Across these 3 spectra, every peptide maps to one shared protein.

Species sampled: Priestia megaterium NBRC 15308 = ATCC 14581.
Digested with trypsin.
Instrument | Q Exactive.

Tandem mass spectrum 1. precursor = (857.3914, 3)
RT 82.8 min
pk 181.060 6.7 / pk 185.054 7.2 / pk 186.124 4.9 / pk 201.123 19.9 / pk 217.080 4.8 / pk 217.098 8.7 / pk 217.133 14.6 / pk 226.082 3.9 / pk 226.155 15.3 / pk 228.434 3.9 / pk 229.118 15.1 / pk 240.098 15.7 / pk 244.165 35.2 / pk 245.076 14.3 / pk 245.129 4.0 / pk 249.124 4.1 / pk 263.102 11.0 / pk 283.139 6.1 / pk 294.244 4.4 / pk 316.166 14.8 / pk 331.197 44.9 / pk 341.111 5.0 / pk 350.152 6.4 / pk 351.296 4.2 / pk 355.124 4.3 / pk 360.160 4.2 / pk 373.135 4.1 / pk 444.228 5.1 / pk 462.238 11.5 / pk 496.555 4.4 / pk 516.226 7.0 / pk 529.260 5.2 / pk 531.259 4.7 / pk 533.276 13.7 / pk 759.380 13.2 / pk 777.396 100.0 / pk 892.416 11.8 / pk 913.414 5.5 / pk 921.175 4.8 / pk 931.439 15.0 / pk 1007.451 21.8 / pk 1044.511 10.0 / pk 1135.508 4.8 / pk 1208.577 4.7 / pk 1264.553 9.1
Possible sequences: {"VEDGKTETALFDEQDDPFAMSPK": "confident, 99%"}
Fragment annotation: 777.396 -> y7; 331.197 -> y3; 244.165 -> y2; 1007.451 -> y9; 201.123 -> a2; 226.155 -> y2-18; 229.118 -> b2; 931.439 -> b9; 316.166 -> int. PFA; 217.133 -> int. PF-28; 245.076 -> int. ED; 533.276 -> y5; 759.380 -> y7-18; 892.416 -> y8; 462.238 -> y4; 263.102 -> int. FD; 1044.511 -> b10; 1264.553 -> y11; 350.152 -> int. FAM; 529.260 -> b5; 444.228 -> y4-18; 186.124 -> int. GK; 217.080 -> int. ED-28; 1135.508 -> y10; 355.124 -> int. DEQ-18; 373.135 -> int. DEQ; 245.129 -> int. PF

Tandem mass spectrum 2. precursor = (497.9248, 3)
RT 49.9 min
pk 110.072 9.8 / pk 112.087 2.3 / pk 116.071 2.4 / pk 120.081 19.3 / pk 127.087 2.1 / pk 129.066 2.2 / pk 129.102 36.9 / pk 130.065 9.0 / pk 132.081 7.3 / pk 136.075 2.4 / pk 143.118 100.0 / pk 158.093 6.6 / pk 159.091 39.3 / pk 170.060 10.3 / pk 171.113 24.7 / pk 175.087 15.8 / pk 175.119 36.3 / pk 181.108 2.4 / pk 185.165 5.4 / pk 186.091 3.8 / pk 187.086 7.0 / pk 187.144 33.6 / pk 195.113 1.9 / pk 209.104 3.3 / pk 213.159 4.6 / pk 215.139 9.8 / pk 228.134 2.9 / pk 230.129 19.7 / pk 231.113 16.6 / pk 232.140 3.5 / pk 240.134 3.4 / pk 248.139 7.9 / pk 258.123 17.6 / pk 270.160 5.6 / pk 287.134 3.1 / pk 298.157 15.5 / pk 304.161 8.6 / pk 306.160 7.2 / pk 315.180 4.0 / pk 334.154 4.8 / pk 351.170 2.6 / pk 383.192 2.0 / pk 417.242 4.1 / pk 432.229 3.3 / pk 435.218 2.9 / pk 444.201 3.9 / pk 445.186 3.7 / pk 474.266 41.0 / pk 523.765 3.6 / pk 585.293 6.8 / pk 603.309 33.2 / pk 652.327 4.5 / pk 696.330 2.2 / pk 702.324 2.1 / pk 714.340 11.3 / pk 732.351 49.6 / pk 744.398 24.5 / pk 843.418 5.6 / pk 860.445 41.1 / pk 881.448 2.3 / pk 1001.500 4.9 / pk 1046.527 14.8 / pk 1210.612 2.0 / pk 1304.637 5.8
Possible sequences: {"AVQFWKEEGLER": "confident, 99%"}
Fragment annotation: 143.118 -> a2; 732.351 -> y6; 860.445 -> y7; 474.266 -> y4; 159.091 -> W immonium; 175.119 -> y1; 603.309 -> y5; 171.113 -> b2; 120.081 -> F immonium; 1046.527 -> y8; 714.340 -> y6-18; 304.161 -> y2; 306.160 -> int. FW-28; 585.293 -> y5-18; 158.093 -> y1-17; 843.418 -> y7-17; 334.154 -> int. FW; 652.327 -> y10-18^2; 417.242 -> y3; 315.180 -> int. WK; 523.765 -> y8^2; 287.134 -> y2-17; 228.134 -> int. VQ; 112.087 -> R-17 immonium

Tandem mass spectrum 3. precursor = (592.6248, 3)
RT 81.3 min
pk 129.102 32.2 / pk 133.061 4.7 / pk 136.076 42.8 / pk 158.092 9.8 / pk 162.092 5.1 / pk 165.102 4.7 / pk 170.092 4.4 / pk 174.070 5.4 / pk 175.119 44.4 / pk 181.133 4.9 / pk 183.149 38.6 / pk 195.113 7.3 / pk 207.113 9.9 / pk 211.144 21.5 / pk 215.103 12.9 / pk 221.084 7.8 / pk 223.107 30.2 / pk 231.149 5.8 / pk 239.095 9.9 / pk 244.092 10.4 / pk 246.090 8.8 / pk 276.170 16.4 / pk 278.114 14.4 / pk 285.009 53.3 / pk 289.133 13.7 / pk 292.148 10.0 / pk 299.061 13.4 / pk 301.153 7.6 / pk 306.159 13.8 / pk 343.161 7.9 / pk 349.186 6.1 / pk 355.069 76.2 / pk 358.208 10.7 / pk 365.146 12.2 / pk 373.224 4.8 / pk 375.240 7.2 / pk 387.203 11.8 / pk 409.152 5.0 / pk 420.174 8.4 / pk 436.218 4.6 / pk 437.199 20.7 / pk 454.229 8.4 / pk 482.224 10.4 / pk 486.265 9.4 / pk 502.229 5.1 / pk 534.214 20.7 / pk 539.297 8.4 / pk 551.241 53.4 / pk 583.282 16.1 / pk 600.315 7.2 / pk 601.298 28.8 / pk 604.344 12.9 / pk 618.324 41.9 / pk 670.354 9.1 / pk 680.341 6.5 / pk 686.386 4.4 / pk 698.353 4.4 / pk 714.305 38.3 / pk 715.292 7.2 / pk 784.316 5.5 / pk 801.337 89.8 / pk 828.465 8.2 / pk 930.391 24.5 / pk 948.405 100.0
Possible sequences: {"FKVDQPLFSYNMMR": "confident, 98%"}
Fragment annotation: 948.405 -> y7; 801.337 -> y6; 551.241 -> y4; 175.119 -> y1; 136.076 -> Y immonium; 618.324 -> b5; 183.149 -> int. PL-28; 714.305 -> y5; 601.298 -> b5-17; 930.391 -> y7-18; 211.144 -> int. PL; 437.199 -> y3; 534.214 -> y4-17; 276.170 -> b2; 278.114 -> int. YN; 306.159 -> y2; 289.133 -> y2-17; 215.103 -> int. VD; 365.146 -> int. SYN; 358.208 -> b3-17; 244.092 -> int. DQ; 158.092 -> y1-17; 246.090 -> int. NM; 420.174 -> y3-17; 454.229 -> int. DQPL; 828.465 -> b7; 343.161 -> int. VDQ; 301.153 -> b5-17^2; 375.240 -> b3; 600.315 -> b5-18; 349.186 -> b6-18^2; 784.316 -> y6-17; 409.152 -> int. YNM; 698.353 -> b6-17

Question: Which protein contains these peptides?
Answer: Peptidase U32 family protein (BG04_1596, A0A0B6AL13).

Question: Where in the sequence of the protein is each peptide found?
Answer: AVQFWKEEGLER (141-152), VEDGKTETALFDEQDDPFAMSPK (220-242), FKVDQPLFSYNMMR (404-417).

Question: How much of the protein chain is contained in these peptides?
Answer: Covered residues: 49/420 (12%).